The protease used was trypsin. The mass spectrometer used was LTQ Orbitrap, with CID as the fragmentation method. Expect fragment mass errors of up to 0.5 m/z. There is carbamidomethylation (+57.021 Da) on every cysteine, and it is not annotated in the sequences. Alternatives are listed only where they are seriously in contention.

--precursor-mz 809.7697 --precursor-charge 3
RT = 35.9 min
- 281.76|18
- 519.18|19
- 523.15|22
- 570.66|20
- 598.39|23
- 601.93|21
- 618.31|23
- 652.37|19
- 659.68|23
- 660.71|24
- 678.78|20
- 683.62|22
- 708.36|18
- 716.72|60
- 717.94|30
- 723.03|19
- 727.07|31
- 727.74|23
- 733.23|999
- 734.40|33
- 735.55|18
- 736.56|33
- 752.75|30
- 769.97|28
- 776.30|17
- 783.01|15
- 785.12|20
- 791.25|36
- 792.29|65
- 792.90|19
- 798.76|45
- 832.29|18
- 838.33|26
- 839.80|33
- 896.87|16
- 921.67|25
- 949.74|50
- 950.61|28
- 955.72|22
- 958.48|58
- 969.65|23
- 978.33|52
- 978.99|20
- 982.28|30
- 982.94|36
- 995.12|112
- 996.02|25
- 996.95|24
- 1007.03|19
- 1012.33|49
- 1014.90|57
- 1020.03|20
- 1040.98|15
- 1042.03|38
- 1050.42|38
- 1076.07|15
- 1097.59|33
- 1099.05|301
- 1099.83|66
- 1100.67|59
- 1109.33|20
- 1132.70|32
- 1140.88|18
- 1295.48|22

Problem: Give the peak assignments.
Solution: 995.12: y9, 958.48: y17++, 1099.05: y20++ +PAL, 733.23: y20+++, 1097.59: b20++, 996.02: y9 isotope

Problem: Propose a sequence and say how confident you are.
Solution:
- TEPALQIDKLSVHYGEEVALSK (99%)

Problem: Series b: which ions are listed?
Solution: b20.

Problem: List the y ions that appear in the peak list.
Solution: y9, y17 and y20.

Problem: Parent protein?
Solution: Zinc transport system ATP-binding protein (C8U37_10215, A0A2T5IQ06), residues 2 to 23.

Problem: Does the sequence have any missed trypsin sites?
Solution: Number missed: 1, directly after K9.